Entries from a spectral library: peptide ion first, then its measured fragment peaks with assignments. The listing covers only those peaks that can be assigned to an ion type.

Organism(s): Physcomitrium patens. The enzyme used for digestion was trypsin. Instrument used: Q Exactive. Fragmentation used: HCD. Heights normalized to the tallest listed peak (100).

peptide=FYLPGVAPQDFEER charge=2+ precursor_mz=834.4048
120.081  33 "Imm-F"
136.076  24 "Imm-Y"
155.081  33 "int(PG)"
254.149  34 "int(PGV)"
283.144  75 "a2"
304.160  10 "y2"
311.138  67 "b2"
325.186  50 "int(PGVA)"
580.273  12 "y4"
622.802  56 "y11^2+"
920.417  81 "y7"
991.448  46 "y8"
1147.540  22 "y10"
1244.588  100 "y11"
Estimated confidence: secure

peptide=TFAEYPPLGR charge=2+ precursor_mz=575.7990
120.081  23 "Imm-F"
136.076  15 "Imm-Y"
175.120  7 "y1"
201.087  13 "int(AE)"
219.112  8 "int(FA)"
221.128  100 "a2"
232.140  4 "y2"
249.123  38 "b2"
270.168  6 "y5^2+"
302.149  5 "b3-18"
320.160  17 "b3"
348.154  5 "int(FAE)"
442.275  10 "y4"
449.203  5 "b4"
522.301  5 "y5-17"
539.329  70 "y5"
702.394  28 "y6"
831.433  24 "y7"
902.473  43 "y8"
Estimated confidence: secure